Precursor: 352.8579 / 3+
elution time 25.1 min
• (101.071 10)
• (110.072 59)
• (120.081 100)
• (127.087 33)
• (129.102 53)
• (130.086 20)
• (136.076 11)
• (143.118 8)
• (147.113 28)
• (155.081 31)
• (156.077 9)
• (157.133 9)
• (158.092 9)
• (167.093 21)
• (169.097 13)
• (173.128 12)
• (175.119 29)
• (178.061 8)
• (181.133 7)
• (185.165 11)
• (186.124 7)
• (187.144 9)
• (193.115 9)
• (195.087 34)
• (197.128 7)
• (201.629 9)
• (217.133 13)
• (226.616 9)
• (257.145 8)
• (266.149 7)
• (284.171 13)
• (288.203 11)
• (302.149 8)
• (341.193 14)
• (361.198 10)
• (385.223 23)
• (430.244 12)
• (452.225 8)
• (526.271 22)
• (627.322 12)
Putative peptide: KGPFTGQGHK (99%)
Elemental formula: C47H73N15O13
Calculated monoisotopic mass: 1055.5512 Da
Error: +0.6 ppm
Matched intensity: 72%
Bond coverage: 6 of 9
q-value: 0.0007
Protein's organism: Synechococcus elongatus
Neutral mass: 1055.552 Da
Specificity: one end was not made by the enzyme
Marked peaks: y1 147.11 | y2 284.17 | y3 341.19 | y5 526.27 | y6 627.32 | b2 186.12 | b4 430.24 | b5^2+ 266.15 | y1-18 129.10 | y1-17 130.09 | y4-17 452.23 | y4-17^2+ 226.62 | b2-17 169.10 | b5-18^2+ 257.15 | GP-28 internal 127.09 | GP internal 155.08 | GH-28 internal 167.09 | GH internal 195.09 | GPF internal 302.15 | Imm-Q 101.07 | Imm-H 110.07 | Imm-F 120.08

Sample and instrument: The biological source of the sample is Synechococcus elongatus PCC 7942 = FACHB-805. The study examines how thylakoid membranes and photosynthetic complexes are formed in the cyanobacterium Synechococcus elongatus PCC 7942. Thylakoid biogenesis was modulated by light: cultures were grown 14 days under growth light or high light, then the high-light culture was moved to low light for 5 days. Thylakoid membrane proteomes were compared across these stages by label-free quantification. Recorded for this sample: strain: PCC 7942; material: isolated thylakoid membranes; genotype: wild type; medium: BG11; treatment: growth light (40 µmol photons m-2 s-1); time: 14 days. Digestion: trypsin. Mass spectrometer used: Q Exactive.